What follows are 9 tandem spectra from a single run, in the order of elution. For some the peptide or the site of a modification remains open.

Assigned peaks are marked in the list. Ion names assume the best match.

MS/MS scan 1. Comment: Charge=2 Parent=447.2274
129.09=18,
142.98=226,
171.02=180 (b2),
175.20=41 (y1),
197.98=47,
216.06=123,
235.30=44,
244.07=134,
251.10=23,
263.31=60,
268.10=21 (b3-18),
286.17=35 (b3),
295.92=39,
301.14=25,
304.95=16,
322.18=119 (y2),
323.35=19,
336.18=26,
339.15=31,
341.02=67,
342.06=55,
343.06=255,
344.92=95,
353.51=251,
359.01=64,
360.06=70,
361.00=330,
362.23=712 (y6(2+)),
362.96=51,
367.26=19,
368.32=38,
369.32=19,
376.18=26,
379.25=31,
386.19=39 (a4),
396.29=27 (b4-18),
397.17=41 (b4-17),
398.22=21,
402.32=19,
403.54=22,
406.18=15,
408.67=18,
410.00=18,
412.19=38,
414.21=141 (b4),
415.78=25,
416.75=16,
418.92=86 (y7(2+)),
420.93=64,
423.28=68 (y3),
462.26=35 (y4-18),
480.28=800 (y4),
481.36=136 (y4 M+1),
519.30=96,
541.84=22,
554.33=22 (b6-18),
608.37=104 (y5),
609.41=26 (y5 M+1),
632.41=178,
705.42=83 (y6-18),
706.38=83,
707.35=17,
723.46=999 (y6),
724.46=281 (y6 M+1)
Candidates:
  GLN(+0.98)QGTFR | strong

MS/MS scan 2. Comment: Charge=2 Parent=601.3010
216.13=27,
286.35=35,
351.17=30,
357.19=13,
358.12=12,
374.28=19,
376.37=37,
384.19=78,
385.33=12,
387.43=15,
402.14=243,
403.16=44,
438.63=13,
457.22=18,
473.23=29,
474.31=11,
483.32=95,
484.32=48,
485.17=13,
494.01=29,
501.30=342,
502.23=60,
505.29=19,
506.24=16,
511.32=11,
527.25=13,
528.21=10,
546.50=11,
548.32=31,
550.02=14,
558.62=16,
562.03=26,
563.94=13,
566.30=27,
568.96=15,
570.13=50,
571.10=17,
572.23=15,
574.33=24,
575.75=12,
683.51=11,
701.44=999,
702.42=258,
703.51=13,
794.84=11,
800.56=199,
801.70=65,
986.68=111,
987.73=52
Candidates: unidentified

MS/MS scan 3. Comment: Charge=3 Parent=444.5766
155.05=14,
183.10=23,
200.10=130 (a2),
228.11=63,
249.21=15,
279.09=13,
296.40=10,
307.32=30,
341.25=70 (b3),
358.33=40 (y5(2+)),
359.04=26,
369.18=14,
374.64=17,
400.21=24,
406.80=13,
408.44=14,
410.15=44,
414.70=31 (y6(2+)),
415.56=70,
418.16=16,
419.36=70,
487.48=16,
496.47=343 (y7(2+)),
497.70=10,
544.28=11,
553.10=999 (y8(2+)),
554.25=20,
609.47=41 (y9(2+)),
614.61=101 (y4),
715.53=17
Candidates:
  NLIYITC(+57.02)H(+57.02)LK | moderate

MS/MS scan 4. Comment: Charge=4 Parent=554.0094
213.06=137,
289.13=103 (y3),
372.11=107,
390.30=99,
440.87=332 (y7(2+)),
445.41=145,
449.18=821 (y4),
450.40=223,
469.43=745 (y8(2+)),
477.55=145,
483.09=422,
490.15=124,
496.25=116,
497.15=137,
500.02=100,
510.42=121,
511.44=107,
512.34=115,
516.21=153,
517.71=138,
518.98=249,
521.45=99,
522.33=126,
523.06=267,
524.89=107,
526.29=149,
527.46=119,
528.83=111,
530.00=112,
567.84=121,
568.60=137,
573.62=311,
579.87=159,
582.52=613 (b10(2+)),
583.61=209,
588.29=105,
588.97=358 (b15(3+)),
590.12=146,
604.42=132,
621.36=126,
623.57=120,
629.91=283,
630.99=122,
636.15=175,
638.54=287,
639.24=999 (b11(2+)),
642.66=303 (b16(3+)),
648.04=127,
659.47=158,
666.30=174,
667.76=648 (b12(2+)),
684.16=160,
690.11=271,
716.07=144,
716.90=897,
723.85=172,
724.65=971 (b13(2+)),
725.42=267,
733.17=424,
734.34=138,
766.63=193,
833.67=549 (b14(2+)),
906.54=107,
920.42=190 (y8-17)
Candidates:
  HGLDNYRGYSLGNW(+31.99)VC(+57.02)AAK | strong

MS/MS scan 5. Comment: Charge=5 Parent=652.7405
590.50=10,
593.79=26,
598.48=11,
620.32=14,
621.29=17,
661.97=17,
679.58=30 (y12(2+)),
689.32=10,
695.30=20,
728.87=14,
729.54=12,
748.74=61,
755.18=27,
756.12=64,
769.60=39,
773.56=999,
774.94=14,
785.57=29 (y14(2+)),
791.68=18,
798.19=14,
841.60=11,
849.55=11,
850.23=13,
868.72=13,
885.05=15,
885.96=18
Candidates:
  AVAGSH(+57.02)PVAVQC(+57.02)QEAQLVVTVHRDLFGTGR | very weak
  AVAGSHPVAVQC(+57.02)QE(+57.02)AQLVVTVHRDLFGTGR | very weak
The doubt is over which residue is modified.

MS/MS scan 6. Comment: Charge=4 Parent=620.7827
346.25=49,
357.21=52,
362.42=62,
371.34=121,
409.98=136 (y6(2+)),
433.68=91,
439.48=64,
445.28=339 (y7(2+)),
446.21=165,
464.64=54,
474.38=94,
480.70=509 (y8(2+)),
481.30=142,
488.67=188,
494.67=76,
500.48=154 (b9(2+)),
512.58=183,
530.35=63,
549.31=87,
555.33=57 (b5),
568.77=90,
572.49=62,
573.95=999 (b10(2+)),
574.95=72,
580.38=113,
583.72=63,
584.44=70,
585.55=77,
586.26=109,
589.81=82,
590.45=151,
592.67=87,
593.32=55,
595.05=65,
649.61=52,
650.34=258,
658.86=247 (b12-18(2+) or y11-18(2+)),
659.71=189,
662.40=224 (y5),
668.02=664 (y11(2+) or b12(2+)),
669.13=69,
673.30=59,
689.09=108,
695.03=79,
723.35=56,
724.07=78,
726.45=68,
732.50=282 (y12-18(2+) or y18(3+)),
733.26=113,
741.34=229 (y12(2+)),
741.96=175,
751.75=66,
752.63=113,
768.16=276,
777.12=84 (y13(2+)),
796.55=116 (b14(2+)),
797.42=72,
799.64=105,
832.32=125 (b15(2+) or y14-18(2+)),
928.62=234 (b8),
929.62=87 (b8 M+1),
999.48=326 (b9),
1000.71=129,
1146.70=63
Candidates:
  C(+39.99)AALRDEEAFTSWAARPC(+57.02)TER | moderate

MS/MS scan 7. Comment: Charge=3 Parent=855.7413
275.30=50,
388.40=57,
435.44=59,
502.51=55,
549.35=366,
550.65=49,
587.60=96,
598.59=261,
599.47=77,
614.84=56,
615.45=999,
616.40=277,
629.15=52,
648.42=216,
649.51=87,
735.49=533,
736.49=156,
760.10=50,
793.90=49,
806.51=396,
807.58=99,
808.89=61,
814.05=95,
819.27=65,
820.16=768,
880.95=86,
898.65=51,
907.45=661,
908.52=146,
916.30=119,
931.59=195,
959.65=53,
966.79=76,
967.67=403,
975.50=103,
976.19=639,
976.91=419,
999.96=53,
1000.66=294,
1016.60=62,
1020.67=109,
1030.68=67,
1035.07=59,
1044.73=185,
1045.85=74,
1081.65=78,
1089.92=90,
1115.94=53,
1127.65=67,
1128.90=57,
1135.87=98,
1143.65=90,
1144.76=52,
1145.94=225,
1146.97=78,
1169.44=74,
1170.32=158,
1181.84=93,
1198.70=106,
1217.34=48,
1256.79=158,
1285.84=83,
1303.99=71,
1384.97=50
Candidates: unidentified

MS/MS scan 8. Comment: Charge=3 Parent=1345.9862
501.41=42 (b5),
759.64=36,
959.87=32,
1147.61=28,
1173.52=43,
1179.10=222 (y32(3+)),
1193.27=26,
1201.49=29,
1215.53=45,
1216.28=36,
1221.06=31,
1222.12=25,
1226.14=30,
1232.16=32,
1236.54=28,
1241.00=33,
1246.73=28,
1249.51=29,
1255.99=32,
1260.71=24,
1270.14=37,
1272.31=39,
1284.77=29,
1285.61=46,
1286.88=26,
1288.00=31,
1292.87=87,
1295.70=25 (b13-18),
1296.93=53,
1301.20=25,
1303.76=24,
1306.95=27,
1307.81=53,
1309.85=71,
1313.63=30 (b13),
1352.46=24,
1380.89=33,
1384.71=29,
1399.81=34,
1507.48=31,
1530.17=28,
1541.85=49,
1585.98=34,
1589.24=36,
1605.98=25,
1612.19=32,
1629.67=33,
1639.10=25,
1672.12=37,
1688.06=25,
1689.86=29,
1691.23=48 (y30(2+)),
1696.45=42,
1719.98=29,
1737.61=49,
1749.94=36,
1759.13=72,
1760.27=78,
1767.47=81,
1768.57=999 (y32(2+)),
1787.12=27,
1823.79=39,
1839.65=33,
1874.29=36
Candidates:
  LASTQPGCQPTQTTDAFVLFHFPVTQCGTTVQVIEDR | moderate

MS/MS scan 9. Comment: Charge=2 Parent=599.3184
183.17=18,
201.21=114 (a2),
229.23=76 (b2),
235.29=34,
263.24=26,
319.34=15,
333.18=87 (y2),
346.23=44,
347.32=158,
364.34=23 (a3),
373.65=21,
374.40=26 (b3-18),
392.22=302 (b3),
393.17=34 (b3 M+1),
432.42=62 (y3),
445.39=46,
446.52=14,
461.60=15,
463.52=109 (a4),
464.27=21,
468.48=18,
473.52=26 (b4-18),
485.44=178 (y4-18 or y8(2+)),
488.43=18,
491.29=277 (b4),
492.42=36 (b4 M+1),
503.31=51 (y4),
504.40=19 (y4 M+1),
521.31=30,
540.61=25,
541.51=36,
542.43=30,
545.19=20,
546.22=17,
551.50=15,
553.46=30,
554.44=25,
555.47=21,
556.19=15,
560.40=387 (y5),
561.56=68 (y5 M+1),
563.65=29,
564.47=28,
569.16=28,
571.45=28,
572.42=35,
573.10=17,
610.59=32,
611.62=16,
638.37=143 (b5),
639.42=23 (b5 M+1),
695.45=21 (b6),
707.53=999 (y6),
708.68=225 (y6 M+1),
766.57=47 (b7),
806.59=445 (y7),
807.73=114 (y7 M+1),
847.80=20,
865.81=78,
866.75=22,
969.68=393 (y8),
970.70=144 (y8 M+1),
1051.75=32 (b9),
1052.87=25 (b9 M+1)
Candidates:
  N(+0.98)LYVFGAVWK | very strong

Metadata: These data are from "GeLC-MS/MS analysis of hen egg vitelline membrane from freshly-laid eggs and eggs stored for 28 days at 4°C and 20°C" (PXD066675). Sampled organism(s): Gallus gallus. Digestion of the proteins employed trypsin. Which instrument? LTQ Orbitrap Velos. Expect fragment mass errors of up to 0.5 m/z.